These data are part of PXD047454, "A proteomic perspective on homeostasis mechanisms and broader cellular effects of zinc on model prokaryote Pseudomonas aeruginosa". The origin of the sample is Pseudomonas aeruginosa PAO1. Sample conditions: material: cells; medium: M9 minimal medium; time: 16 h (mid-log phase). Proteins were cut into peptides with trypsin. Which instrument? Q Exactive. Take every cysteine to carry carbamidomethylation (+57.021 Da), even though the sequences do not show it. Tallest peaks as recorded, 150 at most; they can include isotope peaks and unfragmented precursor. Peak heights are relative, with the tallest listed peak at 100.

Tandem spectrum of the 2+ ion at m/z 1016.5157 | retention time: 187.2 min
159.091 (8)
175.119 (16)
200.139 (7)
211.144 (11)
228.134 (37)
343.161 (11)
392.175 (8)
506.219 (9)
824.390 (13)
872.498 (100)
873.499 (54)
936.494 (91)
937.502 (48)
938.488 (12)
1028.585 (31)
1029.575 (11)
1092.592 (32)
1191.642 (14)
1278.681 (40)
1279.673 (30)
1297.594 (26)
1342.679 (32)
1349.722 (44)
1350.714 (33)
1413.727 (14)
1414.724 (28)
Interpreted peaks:
- y1, 175.119
- y8, 936.494
- y10, 1092.592
- y12, 1342.679
- y13, 1413.727
- b3, 392.175
- b4, 506.219
- y8-64, 872.498
- y10-64, 1028.585
- y11-64, 1191.642
- y12-64, 1278.681
- y13-64, 1349.722
- int(DLN), 343.161
- y8-64 M+1, 873.499
- y8 M+1, 937.502
- y12-64 M+1, 1279.673
- y13-64 M+1, 1350.714
Interpretation: YDLNLASYGVPGLTFM(+15.99)VR
Estimated confidence: probable, 90%
Modifications: oxidation on M16
Chemical formula: C93H142N22O27S
Bond coverage: 7 of 17
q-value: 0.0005
Protein: Porin D (oprD, P32722)
Taxon: Pseudomonas aeruginosa
Precursor neutral mass: 2031.017 Da